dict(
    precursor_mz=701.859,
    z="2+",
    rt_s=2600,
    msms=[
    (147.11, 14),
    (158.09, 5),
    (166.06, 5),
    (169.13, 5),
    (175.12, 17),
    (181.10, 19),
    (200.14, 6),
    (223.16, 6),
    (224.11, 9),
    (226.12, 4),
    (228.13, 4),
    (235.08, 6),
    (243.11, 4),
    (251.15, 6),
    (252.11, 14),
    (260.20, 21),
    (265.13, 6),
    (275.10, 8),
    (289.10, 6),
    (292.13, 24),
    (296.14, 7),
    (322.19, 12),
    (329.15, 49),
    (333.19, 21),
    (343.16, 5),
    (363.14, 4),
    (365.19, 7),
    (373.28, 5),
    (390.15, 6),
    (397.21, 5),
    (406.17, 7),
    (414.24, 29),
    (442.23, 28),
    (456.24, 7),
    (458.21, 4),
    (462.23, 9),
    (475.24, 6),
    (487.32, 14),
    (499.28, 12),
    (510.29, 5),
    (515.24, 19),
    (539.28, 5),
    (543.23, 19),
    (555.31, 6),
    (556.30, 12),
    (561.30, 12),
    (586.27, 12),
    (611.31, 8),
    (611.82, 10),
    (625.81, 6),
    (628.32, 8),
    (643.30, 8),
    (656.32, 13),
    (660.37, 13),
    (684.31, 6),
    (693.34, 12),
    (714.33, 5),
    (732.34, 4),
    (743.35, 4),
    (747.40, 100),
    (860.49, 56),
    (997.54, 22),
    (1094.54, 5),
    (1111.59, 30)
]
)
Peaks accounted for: 158.09 [y1-NH3], 175.12 [y1], 223.16 [int. HI-CO], 224.11 [int. NH-CO], 243.11 [int. QN], 251.15 [int. HI], 252.11 [int. NH], 275.10 [b2-NH3], 292.13 [b2], 333.19 [y3], 365.19 [int. NHI], 406.17 [b3], 462.23 [y4], 499.28 [y9++], 515.24 [a4], 543.23 [b4], 561.30 [y5], 611.82 [y11-NH3++], 628.32 [a5], 656.32 [b5], 660.37 [y6], 693.34 [p-NH3++], 743.35 [b6], 747.40 [y7], 860.49 [y8], 997.54 [y9], 1111.59 [y10]
Best match: YQNHISVVEGTR
Estimated confidence: 0.99
Mods: none
Calculated mass: 1401.7001 Da
Intensity explained: 57%
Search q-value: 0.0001
Precursor neutral mass: 1401.703 Da
Stretches of unproven order: Y1-Q2, G10-T11

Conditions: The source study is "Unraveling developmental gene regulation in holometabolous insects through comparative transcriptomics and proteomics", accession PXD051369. The sample was obtained from Bombyx mori. Sample conditions: material: whole animal; time: egg, freshly laid (white); stage: egg. Proteins were cut into peptides with trypsin. Tandem mass spectra were obtained on Orbitrap Exploris 480 by means of HCD fragmentation.